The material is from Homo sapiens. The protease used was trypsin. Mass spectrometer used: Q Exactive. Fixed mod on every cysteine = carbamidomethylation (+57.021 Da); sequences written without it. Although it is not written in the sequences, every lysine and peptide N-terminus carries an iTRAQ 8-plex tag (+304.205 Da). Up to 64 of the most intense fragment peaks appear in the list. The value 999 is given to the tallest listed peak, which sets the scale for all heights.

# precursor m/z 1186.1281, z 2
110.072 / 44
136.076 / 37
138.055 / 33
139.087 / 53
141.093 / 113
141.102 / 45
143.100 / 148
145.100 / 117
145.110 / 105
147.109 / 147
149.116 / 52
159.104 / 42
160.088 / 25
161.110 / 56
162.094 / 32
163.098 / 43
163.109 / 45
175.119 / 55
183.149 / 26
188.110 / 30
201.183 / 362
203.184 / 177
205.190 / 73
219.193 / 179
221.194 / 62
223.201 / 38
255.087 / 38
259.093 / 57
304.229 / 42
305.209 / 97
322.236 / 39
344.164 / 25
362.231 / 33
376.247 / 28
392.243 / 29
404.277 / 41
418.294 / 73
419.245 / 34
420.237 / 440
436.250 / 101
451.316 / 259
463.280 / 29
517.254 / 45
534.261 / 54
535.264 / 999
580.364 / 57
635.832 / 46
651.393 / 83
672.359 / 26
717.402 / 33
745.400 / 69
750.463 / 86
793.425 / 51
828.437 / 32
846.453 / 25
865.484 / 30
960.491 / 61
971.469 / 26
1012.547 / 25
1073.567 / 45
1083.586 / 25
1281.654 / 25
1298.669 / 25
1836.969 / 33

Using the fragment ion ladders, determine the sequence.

With a charge of 2+, the precursor at m/z 1186.1281 amounts to 2370.242 Da as a neutral molecule.

For the y series, read from the C-terminus and start from water plus a proton (19.018):
y1 451.316: +432.298 = K(+304.21)
y2 580.364: +129.048 = E
y3 651.393: +71.029 = A
y4 750.463: +99.070 = V
y5 865.484: +115.021 = D
y6 1012.547: +147.063 = F
y7 1083.586: +71.039 = A
y9 1298.669: +215.083 = a gap that fits N + T, or Q + S (order open)
y 1836.969: +538.300 = a gap (residues unknown)
Final y -> MH+: 534.28 = a gap that fits E + T, after taking off the terminal +304.21 (order open)

b-ion series, N-terminus onward, starting at 1.007 (a proton):
b1 420.237: +419.230 = D with the terminal +304.21
b2 535.264: +115.027 = D
b4 745.400: +210.136 = a gap that fits L/I + P (order open)
b5 846.453: +101.053 = T
b6 960.491: +114.038 = N
b7 1073.567: +113.076 = L/I

The steps fix DD(210.136 Da)TNL(215.083 Da)AFDVAEK, where a mass stands for residues that they leave open. Each L may be isoleucine.

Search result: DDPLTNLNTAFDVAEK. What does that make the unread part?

The gap of 210.136 is PL, calculated 210.137.
The gap of 215.083 is NT, calculated 215.091.
Whole peptide: calculated 2370.253 Da, measured 2370.242.

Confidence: 0.99
Marked peaks: 305.209: whole tag; 392.243: a1; 420.237: b1; 451.316: y1; 517.254: b2-H2O; 535.264: b2; 580.364: y2; 651.393: y3; 717.402: a4; 745.400: b4; 750.463: y4; 828.437: b5-H2O; 846.453: b5; 865.484: y5; 960.491: b6; 1012.547: y6; 1073.567: b7; 1083.586: y7; 1281.654: y9-NH3; 1298.669: y9; 1836.969: y14